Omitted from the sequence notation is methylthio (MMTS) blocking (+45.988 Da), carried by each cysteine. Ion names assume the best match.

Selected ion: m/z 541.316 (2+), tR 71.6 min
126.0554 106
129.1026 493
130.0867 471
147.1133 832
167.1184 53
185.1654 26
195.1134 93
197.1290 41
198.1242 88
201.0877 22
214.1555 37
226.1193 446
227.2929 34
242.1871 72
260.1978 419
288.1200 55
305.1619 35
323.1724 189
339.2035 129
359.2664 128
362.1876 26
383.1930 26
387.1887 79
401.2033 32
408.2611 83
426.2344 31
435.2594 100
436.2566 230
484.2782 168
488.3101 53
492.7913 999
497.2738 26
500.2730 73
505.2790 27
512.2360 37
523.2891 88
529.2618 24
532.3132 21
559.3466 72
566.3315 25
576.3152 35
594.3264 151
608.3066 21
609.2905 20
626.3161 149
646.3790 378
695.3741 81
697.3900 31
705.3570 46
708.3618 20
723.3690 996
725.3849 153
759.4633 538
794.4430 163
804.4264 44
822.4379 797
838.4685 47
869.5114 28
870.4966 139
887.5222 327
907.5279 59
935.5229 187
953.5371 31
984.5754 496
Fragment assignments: 147.1133 y1 +K, 260.1978 y2 +L, 488.3101 y4 +DL, 559.3466 y5 +A, 984.5754 y9, 492.7913 y9++, 523.2891 b5, 594.3264 b6 +A, 822.4379 b8 +DL, 935.5229 b9 +L, 129.1026 y1-H2O, 130.0867 y1-NH3, 242.1871 y2-H2O, 484.2782 y9-NH3++, 505.2790 b5-H2O, 576.3152 b6-H2O, 804.4264 b8-H2O, 566.3315 a6, 794.4430 a8, 907.5279 a9, 532.3132 p-H2O++, 288.1200 internal TAD, 401.2033 internal TADL, 426.2344 internal IPNT
Interpretation: PIPNTADLLK - 50% or IPPNTADLLK - 25%

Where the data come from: Sample source (organism): Arabidopsis thaliana. Sample details: strain: Col-0; material: seedlings, 7-day-old; extract: streptavidin pull-down of biotinylated proteins, on-bead trypsin digest. Digestion: trypsin. Which instrument and fragmentation? Orbitrap Exploris 480 and HCD.